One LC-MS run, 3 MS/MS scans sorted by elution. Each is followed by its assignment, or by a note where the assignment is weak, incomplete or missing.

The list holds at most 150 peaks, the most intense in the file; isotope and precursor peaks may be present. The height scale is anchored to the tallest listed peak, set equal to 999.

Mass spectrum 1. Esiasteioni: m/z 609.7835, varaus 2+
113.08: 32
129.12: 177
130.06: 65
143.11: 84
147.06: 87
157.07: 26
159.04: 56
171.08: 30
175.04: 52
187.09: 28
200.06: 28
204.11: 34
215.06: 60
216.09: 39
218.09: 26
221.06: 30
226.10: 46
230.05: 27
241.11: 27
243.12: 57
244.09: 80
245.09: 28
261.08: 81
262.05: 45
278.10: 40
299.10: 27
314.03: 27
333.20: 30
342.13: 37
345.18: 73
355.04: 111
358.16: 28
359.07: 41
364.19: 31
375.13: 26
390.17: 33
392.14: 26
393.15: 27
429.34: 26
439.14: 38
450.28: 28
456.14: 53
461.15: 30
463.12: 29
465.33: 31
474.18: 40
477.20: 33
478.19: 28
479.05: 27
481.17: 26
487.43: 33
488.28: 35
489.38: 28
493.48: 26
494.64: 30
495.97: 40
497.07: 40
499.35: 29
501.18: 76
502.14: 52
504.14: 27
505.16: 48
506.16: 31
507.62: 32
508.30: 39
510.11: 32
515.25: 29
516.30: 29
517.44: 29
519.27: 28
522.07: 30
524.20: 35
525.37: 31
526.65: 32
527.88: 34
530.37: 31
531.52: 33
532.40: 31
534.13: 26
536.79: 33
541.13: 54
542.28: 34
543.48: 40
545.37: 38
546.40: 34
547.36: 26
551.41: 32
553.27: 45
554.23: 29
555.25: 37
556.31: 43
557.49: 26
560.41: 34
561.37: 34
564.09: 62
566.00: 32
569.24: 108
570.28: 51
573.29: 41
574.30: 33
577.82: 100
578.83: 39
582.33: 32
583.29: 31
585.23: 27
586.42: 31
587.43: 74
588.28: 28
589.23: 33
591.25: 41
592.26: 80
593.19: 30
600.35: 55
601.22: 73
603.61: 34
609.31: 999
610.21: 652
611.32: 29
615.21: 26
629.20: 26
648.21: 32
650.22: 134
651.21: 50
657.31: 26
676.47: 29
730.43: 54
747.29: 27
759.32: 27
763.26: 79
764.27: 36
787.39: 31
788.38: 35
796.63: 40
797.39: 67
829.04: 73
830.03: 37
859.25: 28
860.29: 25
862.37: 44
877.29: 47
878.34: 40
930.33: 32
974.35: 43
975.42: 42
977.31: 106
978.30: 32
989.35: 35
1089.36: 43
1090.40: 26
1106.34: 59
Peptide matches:
- [Carbamidomethyl]-M[Oxidation]HNIPYENK | 80%
- M[Oxidation]H[Carbamidomethyl]NIPYENK | 10%
Same sequence; the site is what is uncertain.
Observed mass: 1217.552 Da
Interpreted peaks for the first candidate:
- 129.12: y(1)-H2O
- 147.06: y(1)
- 243.12: y(2)-H2O
- 261.08: y(2)
- 314.03: a(2)
- 342.13: b(2)
- 390.17: y(3)
- 456.14: b(3)
- 553.27: y(4)
- 569.24: b(4)
- 570.28: b(4) isotope
- 648.21: b(5)-H2O
- 650.22: y(5)
- 651.21: y(5) isotope
- 763.26: y(6)
- 764.27: y(6) isotope
- 877.29: y(7)

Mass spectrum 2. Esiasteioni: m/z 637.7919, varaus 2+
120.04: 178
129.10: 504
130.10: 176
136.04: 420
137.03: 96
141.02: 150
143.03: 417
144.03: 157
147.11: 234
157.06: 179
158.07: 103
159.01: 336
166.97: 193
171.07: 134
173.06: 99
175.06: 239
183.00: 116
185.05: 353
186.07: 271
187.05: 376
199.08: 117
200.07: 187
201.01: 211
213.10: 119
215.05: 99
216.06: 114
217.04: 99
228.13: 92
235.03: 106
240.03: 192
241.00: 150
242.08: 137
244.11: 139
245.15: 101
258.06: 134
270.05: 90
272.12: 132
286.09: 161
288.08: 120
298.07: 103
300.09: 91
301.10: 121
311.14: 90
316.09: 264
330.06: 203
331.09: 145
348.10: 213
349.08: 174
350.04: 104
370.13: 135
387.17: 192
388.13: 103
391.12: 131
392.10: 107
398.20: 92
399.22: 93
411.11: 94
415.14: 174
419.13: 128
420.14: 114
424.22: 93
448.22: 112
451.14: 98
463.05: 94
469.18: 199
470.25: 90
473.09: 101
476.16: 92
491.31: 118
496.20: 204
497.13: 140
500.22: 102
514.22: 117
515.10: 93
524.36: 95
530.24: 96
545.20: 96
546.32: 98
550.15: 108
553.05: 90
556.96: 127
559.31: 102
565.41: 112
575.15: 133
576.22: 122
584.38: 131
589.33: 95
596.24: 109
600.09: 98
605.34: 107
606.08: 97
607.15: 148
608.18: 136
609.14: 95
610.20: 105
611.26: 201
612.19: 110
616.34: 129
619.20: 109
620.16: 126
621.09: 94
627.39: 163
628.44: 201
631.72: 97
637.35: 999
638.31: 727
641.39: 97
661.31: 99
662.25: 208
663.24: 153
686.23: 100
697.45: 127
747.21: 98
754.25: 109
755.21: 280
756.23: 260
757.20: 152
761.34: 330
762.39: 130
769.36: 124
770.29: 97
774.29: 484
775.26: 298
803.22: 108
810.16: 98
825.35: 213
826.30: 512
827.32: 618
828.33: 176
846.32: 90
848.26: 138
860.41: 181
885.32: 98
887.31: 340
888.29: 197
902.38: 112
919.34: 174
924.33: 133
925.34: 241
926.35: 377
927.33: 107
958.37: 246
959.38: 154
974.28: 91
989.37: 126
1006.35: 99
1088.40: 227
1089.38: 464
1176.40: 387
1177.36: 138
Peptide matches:
- DAEALYDYSAR with an M+1 precursor | 99%
Observed mass: 1273.569 Da (M+1 peak)
Interpreted peaks:
- 136.04: imm. Y
- 157.06: y(1)-H2O
- 159.01: a(2)
- 175.06: y(1)
- 187.05: b(2)
- 228.13: y(2)-H2O
- 288.08: a(3)
- 298.07: b(3)-H2O
- 316.09: b(3)
- 387.17: b(4)
- 496.20: y(4)
- 500.22: b(5)
- 611.26: y(5)
- 628.44: prec-H2O++
- 774.29: y(6)
- 775.26: y(6) isotope
- 887.31: y(7)
- 888.29: y(7) isotope
- 958.37: y(8)
- 959.38: y(8) isotope

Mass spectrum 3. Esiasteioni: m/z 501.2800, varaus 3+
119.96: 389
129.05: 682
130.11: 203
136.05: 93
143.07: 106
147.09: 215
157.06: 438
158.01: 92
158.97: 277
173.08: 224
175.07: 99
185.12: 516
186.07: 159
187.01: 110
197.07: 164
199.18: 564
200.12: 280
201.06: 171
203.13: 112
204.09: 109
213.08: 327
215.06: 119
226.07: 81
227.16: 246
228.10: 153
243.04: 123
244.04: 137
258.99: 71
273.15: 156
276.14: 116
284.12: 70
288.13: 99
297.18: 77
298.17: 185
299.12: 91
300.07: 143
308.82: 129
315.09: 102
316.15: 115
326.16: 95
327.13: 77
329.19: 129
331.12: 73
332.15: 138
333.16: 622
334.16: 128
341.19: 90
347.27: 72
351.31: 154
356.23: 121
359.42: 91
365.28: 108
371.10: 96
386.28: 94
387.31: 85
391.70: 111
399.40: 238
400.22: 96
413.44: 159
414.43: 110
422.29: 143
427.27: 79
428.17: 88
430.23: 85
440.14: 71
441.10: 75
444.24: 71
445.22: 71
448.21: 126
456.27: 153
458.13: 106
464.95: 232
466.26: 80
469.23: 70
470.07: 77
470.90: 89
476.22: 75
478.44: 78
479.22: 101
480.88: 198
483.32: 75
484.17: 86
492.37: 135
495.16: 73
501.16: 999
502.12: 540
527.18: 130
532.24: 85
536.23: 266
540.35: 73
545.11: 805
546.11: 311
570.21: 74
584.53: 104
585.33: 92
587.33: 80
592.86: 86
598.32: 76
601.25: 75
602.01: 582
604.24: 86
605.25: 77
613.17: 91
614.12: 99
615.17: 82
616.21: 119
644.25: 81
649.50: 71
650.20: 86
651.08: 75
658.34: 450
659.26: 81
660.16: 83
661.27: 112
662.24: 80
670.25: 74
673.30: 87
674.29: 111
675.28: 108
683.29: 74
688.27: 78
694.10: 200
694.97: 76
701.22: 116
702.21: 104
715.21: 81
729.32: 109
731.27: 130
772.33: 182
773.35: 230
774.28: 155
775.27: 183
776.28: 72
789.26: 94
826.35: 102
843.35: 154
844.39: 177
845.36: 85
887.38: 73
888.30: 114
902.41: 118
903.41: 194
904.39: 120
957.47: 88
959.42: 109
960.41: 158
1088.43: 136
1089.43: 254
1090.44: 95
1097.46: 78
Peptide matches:
- FKKPDINLPDWK with an M+1 precursor | 95%
Observed mass: 1500.818 Da (M+1 peak)
Interpreted peaks:
- 119.96: imm. F
- 129.05: y(1)-H2O
- 147.09: y(1)
- 158.97: imm. W
- 276.14: b(2)
- 316.15: y(2)-NH3
- 333.16: y(2)
- 365.28: b(6)++
- 422.29: b(7)++
- 448.21: y(3)
- 483.32: b(4)-H2O
- 545.11: y(4)
- 546.11: y(4) isotope
- 598.32: b(5)-H2O
- 658.34: y(5)
- 659.26: y(5) isotope
- 729.32: b(6)
- 772.33: y(6)
- 843.35: b(7)
- 1097.46: y(9)

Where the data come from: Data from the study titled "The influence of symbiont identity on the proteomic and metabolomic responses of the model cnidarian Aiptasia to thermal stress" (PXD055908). This sample is of Exaiptasia diaphana origin. Experimental condition: material: host tissue fraction (symbionts removed). The digestion used trypsin. The fragmentation method was HCD, and the measurements were made on Orbitrap Fusion Lumos. MS2 resolution: low (0.5 m/z tolerance).